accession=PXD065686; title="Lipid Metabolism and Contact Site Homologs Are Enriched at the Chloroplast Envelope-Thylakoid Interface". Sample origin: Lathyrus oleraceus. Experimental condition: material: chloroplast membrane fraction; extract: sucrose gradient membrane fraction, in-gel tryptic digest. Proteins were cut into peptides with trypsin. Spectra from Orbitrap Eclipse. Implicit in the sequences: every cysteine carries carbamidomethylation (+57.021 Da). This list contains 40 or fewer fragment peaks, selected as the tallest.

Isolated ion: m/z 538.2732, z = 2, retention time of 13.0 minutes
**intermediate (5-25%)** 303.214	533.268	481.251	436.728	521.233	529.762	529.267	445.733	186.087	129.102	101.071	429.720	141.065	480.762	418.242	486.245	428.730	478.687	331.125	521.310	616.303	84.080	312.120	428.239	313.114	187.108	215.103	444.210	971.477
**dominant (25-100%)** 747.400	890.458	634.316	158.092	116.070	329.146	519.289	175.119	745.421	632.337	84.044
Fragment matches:
- y1 +R, 175.119
- y3 +KD, 418.242
- y4 +D, 533.268
- y5 +V, 632.337
- y6 +L, 745.421
- y8^2 +SQ, 480.762
- b3 +DSQ, 331.125
- b4 +L, 444.210
- y1-NH3, 158.092
- y7-H2O^2, 428.239
- y7-NH3^2, 428.730
- b3-H2O, 313.114
- precursor-H2O^2, 529.267
- precursor-NH3^2, 529.762
- imm Q-NH3, 84.044
- imm K-NH3, 84.080
- imm Q, 101.071
Top candidate: DSQLVDKDR (prob. 99%)
Elemental formula: C43H74N14O18
Mass error: +1.2 ppm
Cleavages seen: 6 of 8
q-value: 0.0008
From protein: PORR domain-containing protein (KIW84_030158, A0A9D5AYY2)
Taxon: Pisum sativum
Precursor neutral mass: 1074.532 Da